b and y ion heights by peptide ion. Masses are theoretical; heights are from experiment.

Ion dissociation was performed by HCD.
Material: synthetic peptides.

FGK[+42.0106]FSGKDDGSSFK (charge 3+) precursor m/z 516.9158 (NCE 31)
(147.113, 11%) y1,(205.097, 9%) b2,(294.181, 7%) y2,(375.203, 32%) b3,(381.213, 4%) y3,
(442.211, 3%) y8(2+),(468.245, 2%) y4,(470.722, 8%) y9(2+),(514.238, 27%) y10(2+),(522.271, 2%) b4,
(525.267, 15%) y5,(587.772, 46%) y11(2+),(640.294, 10%) y6,(672.825, 29%) y12(2+),(701.336, 100%) y13(2+),
(755.321, 20%) y7,(883.416, 2%) y8,(940.437, 9%) y9,(1027.469, 14%) y10,(1174.537, 9%) y11,
(1255.559, 2%) b12

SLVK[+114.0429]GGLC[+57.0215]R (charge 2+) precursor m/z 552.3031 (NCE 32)
(175.119, 7%) y1,(201.123, 41%) b2,(253.131, 2%) y4(2+),(300.192, 5%) b3,(335.150, 3%) y2,
(402.711, 20%) y6(2+),(448.234, 3%) y3,(452.245, 33%) y7(2+),(505.255, 11%) y4,(508.787, 2%) y8(2+),
(542.330, 4%) b4,(562.277, 100%) y5,(804.414, 69%) y6,(903.483, 38%) y7

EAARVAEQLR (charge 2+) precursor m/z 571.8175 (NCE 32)
(175.119, 59%) y1,(201.087, 15%) b2,(288.203, 7%) y2,(416.262, 39%) y3,(428.225, 18%) b4,
(436.259, 10%) y7(2+),(507.296, 100%) y9(2+),(527.294, 6%) b5,(545.304, 23%) y4,(598.331, 15%) b6,
(616.341, 72%) y5,(715.410, 63%) y6,(727.373, 50%) b7,(855.432, 50%) b8,(968.516, 26%) b9

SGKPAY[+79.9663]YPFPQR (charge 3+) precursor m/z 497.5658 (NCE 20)
(175.119, 3%) y1,(200.619, 15%) y3(2+),(273.156, 1%) b3,(303.178, 2%) y2,(322.679, 42%) y5(2+),
(342.641, 4%) b6(2+),(400.230, 100%) y3,(404.211, 5%) y6(2+),(424.173, 12%) b7(2+),(441.246, 2%) b5,
(472.699, 40%) b8(2+),(546.234, 24%) b9(2+),(547.299, 14%) y4,(609.771, 4%) y9(2+),(644.352, 38%) y5,
(684.275, 19%) b6,(847.339, 44%) b7,(1091.460, 6%) b9

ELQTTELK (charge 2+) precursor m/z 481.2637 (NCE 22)
(147.113, 16%) y1,(243.134, 16%) b2,(260.197, 22%) y2,(360.200, 32%) y6(2+),(371.193, 3%) b3,
(389.239, 20%) y3,(416.742, 6%) y7(2+),(490.287, 41%) y4,(591.335, 100%) y5,(719.393, 51%) y6,
(832.477, 2%) y7

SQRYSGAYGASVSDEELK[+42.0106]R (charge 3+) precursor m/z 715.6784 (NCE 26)
(175.119, 8%) y1,(345.224, 9%) y2,(457.212, 6%) b8(2+),(458.309, 9%) y3,(459.730, 2%) y7(2+),
(485.723, 10%) b9(2+),(509.264, 2%) y8(2+),(521.241, 11%) b10(2+),(564.757, 10%) b11(2+),(587.351, 8%) y4,
(657.807, 2%) b13(2+),(716.394, 24%) y5,(750.353, 16%) b7,(831.421, 26%) y6,(887.418, 2%) y16(2+),
(913.416, 16%) b8,(918.453, 100%) y7,(965.469, 2%) y17(2+),(970.438, 9%) b9,(1017.521, 14%) y8,
(1041.475, 17%) b10,(1104.553, 20%) y9,(1128.507, 11%) b11,(1227.575, 5%) b12,(1232.612, 5%) y11

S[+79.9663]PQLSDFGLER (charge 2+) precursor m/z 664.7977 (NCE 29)
(175.119, 8%) y1,(265.058, 3%) b2,(304.162, 5%) y2,(393.117, 21%) b3,(474.267, 7%) y4,
(506.201, 4%) b4,(532.772, 3%) y9(2+),(581.299, 17%) y10(2+),(621.336, 23%) y5,(736.362, 11%) y6,
(823.394, 65%) y7,(936.479, 100%) y8,(1064.537, 9%) y9

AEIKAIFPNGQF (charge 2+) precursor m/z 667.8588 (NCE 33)
(166.086, 29%) y1,(201.087, 41%) b2,(294.145, 14%) y2,(314.171, 17%) b3,(351.166, 5%) y3,
(387.231, 1%) b7(2+),(435.758, 3%) b8(2+),(442.266, 19%) b4,(465.209, 3%) y4,(492.779, 2%) b9(2+),
(513.303, 72%) b5,(521.290, 6%) b10(2+),(562.262, 73%) y5,(626.387, 72%) b6,(709.330, 42%) y6,
(773.456, 100%) b7,(870.508, 3%) b8,(984.551, 5%) b9,(1021.547, 5%) y9,(1041.573, 7%) b10,
(1134.631, 2%) y10

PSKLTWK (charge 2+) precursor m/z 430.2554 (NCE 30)
(147.113, 42%) y1,(185.092, 43%) b2,(313.187, 14%) b3,(333.192, 24%) y2,(338.213, 5%) y5(2+),
(381.729, 10%) y6(2+),(426.271, 11%) b4,(434.240, 29%) y3,(527.319, 8%) b5,(547.324, 31%) y4,
(675.419, 38%) y5,(713.398, 8%) b6,(762.451, 100%) y6

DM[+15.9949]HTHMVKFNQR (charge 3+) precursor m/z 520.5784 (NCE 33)
(175.119, 15%) y1,(263.070, 6%) b2,(282.648, 4%) y4(2+),(303.178, 6%) y2,(319.621, 11%) b5(2+),
(346.696, 26%) y5(2+),(385.141, 13%) b6(2+),(396.230, 11%) y6(2+),(400.129, 6%) b3,(417.220, 30%) y3,
(434.676, 4%) b7(2+),(461.750, 13%) y7(2+),(501.176, 6%) b4,(530.279, 33%) y8(2+),(564.289, 100%) y4,
(580.803, 46%) y9(2+),(638.235, 20%) b5,(649.333, 48%) y10(2+),(692.384, 85%) y5,(769.276, 15%) b6,
(791.452, 35%) y6,(868.344, 7%) b7,(922.493, 19%) y7,(1059.552, 9%) y8,(1160.599, 4%) y9

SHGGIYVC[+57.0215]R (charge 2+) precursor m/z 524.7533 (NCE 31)
(175.119, 4%) y1,(225.098, 64%) b2,(282.120, 8%) b3,(335.150, 2%) y2,(339.141, 4%) b4,
(434.218, 3%) y3,(452.225, 4%) b5,(481.237, 29%) y8(2+),(597.281, 12%) y4,(615.289, 2%) b6,
(710.365, 3%) y5,(714.357, 1%) b7,(767.387, 16%) y6,(824.408, 100%) y7

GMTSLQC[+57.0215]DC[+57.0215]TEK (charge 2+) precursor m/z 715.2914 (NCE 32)
(147.113, 14%) y1,(189.069, 50%) b2,(276.155, 11%) y2,(290.117, 25%) b3,(377.149, 6%) b4,
(377.203, 14%) y3,(470.679, 10%) y7(2+),(490.233, 5%) b5,(527.221, 9%) y8(2+),(537.234, 33%) y4,
(570.737, 3%) y9(2+),(618.292, 2%) b6,(621.260, 5%) y10(2+),(652.261, 33%) y5,(812.291, 100%) y6,
(940.350, 90%) y7,(1053.434, 49%) y8,(1140.466, 54%) y9,(1241.514, 28%) y10